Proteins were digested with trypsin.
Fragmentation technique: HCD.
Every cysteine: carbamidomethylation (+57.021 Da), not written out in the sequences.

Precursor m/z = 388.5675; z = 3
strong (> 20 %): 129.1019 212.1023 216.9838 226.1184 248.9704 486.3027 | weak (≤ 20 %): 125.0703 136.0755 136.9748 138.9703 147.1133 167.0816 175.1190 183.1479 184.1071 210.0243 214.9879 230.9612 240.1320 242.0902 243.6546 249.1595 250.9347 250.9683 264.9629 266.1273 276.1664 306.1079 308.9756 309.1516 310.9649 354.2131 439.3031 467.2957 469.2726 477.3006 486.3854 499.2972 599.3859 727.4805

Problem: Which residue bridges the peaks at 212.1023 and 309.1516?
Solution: A gap of 97.0493 fits proline (P), residue mass 97.0528.

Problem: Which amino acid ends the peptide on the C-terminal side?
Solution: Arginine (R)

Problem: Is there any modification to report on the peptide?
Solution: None to report.

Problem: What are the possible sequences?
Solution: PNPQKLPITR
Confidence: 0.99

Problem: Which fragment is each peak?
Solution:
* 175.1190 = y1 +R
* 276.1664 = y2 +T
* 486.3027 = y4 +PI
* 243.6546 = y4++
* 599.3859 = y5 +L
* 727.4805 = y6 +K
* 212.1023 = b2 +PN
* 309.1516 = b3 +P
* 469.2726 = y4-NH3
* 184.1071 = a2
* 354.2131 = internal-PQK
* 467.2957 = internal-PQKL

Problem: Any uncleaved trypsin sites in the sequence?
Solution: The chain stayed uncut after K5, which makes 1.

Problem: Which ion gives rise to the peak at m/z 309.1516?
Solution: For m/z 309.1516, the assignment is b3: the first 3 residues (PNP), charge 1+.

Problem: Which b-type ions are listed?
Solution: b2 and b3.